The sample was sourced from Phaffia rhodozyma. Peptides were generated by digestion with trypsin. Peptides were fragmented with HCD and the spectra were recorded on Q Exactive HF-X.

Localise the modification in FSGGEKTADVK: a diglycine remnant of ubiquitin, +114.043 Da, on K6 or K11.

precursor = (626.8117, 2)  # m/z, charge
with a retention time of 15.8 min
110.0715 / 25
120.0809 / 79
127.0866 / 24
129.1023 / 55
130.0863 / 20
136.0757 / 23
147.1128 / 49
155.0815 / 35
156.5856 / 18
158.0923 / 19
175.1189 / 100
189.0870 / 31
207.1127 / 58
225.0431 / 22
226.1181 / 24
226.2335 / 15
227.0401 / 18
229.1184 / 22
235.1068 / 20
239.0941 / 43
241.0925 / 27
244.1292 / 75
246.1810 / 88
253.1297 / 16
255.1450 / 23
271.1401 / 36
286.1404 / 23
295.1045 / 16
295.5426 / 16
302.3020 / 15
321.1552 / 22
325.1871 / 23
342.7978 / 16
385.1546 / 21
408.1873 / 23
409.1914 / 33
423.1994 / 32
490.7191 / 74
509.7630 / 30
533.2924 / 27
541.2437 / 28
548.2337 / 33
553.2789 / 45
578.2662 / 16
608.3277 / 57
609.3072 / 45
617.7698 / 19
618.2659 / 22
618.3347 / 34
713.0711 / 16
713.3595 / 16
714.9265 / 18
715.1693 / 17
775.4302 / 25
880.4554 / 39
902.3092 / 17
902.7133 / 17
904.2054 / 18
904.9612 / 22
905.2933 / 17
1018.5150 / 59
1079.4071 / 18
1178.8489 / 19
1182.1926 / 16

y1 at 147.1128, y2 at 246.1810 and y5 at 533.2924 can be explained by K6 but not by K11. The modification is located at K6, i.e. FSGGEK[GG]TADVK.

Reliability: 0.99
Peak labels:
y2 246.1810
F immonium 120.0809
y9 1018.5150
a2 207.1127
y1-H2O 129.1023
y1 147.1128
y10++ 553.2789
y9++ 509.7630
y5 533.2924
y6 775.4302
int ADV 286.1404
y1-NH3 130.0863
b2 235.1068